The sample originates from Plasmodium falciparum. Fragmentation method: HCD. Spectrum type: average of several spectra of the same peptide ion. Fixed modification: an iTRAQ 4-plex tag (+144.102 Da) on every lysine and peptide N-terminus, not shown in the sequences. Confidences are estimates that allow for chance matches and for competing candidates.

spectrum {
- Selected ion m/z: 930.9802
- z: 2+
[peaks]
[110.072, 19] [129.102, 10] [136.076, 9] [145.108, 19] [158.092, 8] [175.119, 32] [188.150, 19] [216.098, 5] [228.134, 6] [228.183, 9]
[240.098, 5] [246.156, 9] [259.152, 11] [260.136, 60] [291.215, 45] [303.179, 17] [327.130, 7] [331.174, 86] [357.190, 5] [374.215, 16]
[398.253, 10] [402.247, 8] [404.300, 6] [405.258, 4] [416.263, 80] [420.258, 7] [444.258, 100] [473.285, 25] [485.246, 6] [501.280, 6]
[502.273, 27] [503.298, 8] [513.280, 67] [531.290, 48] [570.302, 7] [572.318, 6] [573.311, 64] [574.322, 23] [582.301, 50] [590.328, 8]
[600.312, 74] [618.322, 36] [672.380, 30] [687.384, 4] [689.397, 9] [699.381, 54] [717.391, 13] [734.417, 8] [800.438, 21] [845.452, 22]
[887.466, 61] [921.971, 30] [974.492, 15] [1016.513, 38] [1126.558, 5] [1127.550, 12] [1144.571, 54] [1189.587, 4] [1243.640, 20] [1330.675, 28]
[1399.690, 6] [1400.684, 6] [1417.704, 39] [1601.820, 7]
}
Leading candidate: DALSSVQESQVAQQAR
P(correct): 0.99
Modified residues: only the fixed ones; Molecular formula: C73[13C]3H129N24[15N]O29; Monoisotopic mass: 1859.9459 Da; Share of listed intensity explained: 82%; Bond coverage: 15 of 15; Stretches of unproven order: none
Fragment annotation: 145.108 -> cleaved tag, 158.092 -> y1-NH3, 175.119 -> y1, 216.098 -> int(SQ), 228.134 -> int(VQ), 246.156 -> y2, 260.136 -> b1, 303.179 -> a2, 331.174 -> b2, 357.190 -> y3-NH3, 374.215 -> y3, 416.263 -> a3, 444.258 -> b3, 485.246 -> y4-NH3, 502.273 -> y4, 503.298 -> a4, 513.280 -> b4-H2O, 531.290 -> b4, 573.311 -> y5, 574.322 -> y5+i, 590.328 -> a5, 600.312 -> b5-H2O, 618.322 -> b5, 672.380 -> y6, 689.397 -> a6, 699.381 -> b6-H2O, 717.391 -> b6, 800.438 -> y7, 845.452 -> b7, 887.466 -> y8, 921.971 -> precursor-H2O(2+), 974.492 -> b8, 1016.513 -> y9, 1126.558 -> y10-H2O, 1127.550 -> y10-NH3, 1144.571 -> y10, 1189.587 -> b10, 1243.640 -> y11, 1330.675 -> y12, 1399.690 -> y13-H2O, 1400.684 -> y13-NH3, 1417.704 -> y13, 1601.820 -> y15